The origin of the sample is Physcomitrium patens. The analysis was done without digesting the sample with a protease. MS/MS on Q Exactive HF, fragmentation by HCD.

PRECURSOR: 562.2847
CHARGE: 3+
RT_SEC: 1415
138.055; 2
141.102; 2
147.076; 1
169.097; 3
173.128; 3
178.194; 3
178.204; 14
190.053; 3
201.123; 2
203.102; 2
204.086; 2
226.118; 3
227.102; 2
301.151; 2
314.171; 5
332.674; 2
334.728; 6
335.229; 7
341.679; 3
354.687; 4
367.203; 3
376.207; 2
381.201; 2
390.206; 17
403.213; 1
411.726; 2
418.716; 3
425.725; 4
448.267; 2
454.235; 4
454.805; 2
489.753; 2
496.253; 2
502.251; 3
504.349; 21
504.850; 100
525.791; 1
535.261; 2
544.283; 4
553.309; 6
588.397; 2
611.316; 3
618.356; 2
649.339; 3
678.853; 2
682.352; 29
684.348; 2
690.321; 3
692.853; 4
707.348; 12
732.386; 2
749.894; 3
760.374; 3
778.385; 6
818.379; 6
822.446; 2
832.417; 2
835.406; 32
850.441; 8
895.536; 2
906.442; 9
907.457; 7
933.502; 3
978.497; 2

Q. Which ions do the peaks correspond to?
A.
y3 +PQG 301.15
y5 +RS 544.28
y6 +Y 707.35
y7 +A 778.39
y8 +G 835.41
y9 +A 906.44
y10++ +P 502.25
b2 +AP 169.10
b5 +RLD 553.31
b6 +E 682.35
b6++ 341.68
b7++ +P 390.21
b8 +A 850.44
b8++ 425.73
b9 +G 907.46
b9++ 454.24
b10 +A 978.50
b10++ 489.75
b12++ +YR 649.34
b13++ +S 692.85
y6-NH3 690.32
y7-H2O 760.37
y8-NH3 818.38
b6-H2O++ 332.67
b7-H2O++ 381.20
a2 141.10
a8 822.45
int(PQ) 226.12
int(EP) 227.10
int(PRLDE) 611.32

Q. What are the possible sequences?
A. APRLDEPAGAYRSPQG
Estimated confidence: 99%
Could also be: none close